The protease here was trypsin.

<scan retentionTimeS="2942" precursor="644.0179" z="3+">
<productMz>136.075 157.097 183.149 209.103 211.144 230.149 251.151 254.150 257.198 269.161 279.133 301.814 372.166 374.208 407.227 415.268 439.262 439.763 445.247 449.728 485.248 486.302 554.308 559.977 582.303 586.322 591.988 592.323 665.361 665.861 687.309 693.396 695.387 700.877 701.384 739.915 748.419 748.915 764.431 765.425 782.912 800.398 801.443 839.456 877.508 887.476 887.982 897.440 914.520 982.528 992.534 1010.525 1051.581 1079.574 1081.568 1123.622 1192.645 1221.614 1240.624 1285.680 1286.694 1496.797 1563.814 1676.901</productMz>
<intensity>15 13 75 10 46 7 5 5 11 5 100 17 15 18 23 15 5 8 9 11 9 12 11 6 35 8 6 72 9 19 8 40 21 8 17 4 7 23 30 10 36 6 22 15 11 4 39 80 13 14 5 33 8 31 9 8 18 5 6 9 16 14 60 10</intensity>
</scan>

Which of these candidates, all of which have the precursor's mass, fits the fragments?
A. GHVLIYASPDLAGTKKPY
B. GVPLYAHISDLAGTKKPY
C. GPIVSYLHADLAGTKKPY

B

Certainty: confident, 99%
Ion assignments:
- Y immonium, 136.08
- b(2), 157.10
- b(3), 254.15
- y(2), 279.13
- internal YAH, 372.17
- y(7)-NH3++, 374.21
- y(3), 407.23
- internal GTKK, 415.27
- y(8)++, 439.26
- internal PLYA, 445.25
- internal LYAH, 485.25
- internal PLYAH, 582.30
- y(16)+++, 591.99
- y(12)++, 665.36
- y(6), 693.40
- internal PLYAHI, 695.39
- y(13)++, 700.88
- y(7), 764.43
- y(8), 877.51
- y(16)++, 887.48
- y(9), 992.53
- y(10), 1079.57
- y(11), 1192.65
- y(14), 1563.81
- y(15), 1676.90